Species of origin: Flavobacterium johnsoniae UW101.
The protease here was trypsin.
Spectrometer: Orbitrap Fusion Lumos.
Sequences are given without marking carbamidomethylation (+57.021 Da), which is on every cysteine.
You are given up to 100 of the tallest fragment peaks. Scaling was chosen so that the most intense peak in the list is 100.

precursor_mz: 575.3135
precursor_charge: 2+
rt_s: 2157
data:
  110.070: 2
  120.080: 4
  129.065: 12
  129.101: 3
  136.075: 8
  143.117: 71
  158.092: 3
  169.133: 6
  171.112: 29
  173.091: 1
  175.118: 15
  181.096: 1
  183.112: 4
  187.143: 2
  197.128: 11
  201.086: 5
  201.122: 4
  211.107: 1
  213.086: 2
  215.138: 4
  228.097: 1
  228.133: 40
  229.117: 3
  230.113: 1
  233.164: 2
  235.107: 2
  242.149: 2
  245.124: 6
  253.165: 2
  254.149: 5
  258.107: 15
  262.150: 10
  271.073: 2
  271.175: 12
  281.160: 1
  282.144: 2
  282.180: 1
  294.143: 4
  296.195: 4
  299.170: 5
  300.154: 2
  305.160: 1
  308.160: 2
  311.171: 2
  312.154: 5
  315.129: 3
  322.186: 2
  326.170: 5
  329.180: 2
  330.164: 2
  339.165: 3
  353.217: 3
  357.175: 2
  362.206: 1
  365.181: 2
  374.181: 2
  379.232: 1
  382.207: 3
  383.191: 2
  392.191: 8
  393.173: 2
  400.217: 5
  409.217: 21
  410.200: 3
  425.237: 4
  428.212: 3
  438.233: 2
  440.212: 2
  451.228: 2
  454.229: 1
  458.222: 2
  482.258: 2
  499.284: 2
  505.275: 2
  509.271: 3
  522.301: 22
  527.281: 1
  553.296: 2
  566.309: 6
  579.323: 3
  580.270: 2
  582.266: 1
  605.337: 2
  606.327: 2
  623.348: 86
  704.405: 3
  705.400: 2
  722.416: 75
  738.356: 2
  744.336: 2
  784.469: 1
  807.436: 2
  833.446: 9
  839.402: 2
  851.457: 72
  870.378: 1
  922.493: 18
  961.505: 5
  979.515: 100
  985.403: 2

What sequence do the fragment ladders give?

The precursor, m/z 575.3135 with charge state 2+, has neutral mass 1148.612 Da.

y series, read from the C-terminus, starting from water plus a proton (19.018):
y1 175.118: +156.100 = R
y2 262.150: +87.032 = S
y3 409.217: +147.067 = F
y4 522.301: +113.084 = L/I
y5 623.348: +101.047 = T
y6 722.416: +99.068 = V
y7 851.457: +129.041 = E
y8 922.493: +71.036 = A
y9 979.515: +57.022 = G
Difference between MH+ and the last y ion: 170.10 = tentatively A + V, or G + L/I, order unknown

b series, N-terminal residue first, counted from a proton (1.007):
b2 171.112: +170.105 = tentatively A + V, or G + L/I, order unknown
b3 228.133: +57.021 = G
b4 299.170: +71.037 = A
b5 428.212: +129.042 = E
b6 527.281: +99.069 = V

Sequence with mass gaps: [170.105 Da]GAEVTLFSR. Each L may be isoleucine.

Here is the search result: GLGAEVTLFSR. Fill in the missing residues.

170.105 Da is GL, whose residues add up to 170.106.
Its calculated mass is 1148.619 Da, and the precursor gives 1148.612.

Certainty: 0.99
Interpreted peaks: 175.118 y1+ | 262.150 y2+ | 409.217 y3+ | 522.301 y4+ | 623.348 y5+ | 722.416 y6+ | 851.457 y7+ | 922.493 y8+ | 979.515 y9+ | 171.112 b2+ | 228.133 b3+ | 299.170 b4+ | 428.212 b5+ | 527.281 b6+ | 158.092 y1-NH3+ | 245.124 y2-NH3+ | 392.191 y3-NH3+ | 505.275 y4-NH3+ | 605.337 y5-H2O+ | 606.327 y5-NH3+ | 704.405 y6-H2O+ | 833.446 y7-H2O+ | 961.505 y9-H2O+ | 281.160 b4-H2O+ | 410.200 b5-H2O+ | 509.271 b6-H2O+ | 143.117 a2+ | 271.175 a4+ | 400.217 a5+ | 499.284 a6+ | 566.309 p-H2O++ | 129.065 int GA | 173.091 int AE-CO | 183.112 int VT-H2O | 187.143 int TL-CO | 197.128 int TL-H2O | 201.086 int AE | 201.122 int VT | 211.107 int EV-H2O | 215.138 int TL | 229.117 int EV | 235.107 int FS | 242.149 int LGA | 258.107 int GAE | 282.144 int AEV-H2O | 300.154 int AEV | 312.154 int EVT-H2O | 330.164 int EVT | 357.175 int GAEV | 362.206 int TLF | 120.080 Imm-F